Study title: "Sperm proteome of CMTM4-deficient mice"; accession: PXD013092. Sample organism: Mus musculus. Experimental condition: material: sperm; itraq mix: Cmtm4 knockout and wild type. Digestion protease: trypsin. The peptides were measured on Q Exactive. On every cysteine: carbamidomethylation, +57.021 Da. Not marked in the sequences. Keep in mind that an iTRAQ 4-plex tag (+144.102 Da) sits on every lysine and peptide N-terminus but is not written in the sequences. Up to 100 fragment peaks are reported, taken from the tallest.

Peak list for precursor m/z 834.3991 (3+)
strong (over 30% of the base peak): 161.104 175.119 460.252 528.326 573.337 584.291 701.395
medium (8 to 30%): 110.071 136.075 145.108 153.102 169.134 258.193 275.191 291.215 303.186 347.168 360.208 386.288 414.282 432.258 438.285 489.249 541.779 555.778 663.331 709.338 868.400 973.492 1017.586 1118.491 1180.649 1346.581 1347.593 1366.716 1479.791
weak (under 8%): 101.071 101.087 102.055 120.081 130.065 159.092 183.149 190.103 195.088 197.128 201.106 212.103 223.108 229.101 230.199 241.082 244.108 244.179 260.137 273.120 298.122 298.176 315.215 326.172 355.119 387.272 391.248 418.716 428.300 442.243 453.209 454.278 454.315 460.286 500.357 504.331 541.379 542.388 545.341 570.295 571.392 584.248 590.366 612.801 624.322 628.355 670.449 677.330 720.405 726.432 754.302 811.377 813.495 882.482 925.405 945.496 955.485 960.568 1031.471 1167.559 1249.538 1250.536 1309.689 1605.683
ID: DSILQPVEEPMSYGNIMYDR, probability 0.99
PTMs: only the fixed ones
Elemental formula: C106[13C]3H169N26[15N]O36S2
Intensity explained: 30%
Cleavages seen: 14 of 19
Stretches of unproven order: P6-E9, N15-I16, Y18-D19
Marked peaks:
175.119 → y1
453.209 → y3
584.248 → y4
811.377 → y6
868.400 → y7
1031.471 → y8
1118.491 → y9
1249.538 → y10
1346.581 → y11
260.137 → b1
347.168 → b2
460.252 → b3
573.337 → b4
701.395 → b5
273.120 → y2-NH3
442.243 → b3-H2O
432.258 → a3
545.341 → a4
326.172 → int(PVE)
101.071 → Q immonium
102.055 → E immonium
136.075 → Y immonium
145.108 → whole tag
1250.536 → y10+i
1347.593 → y11+i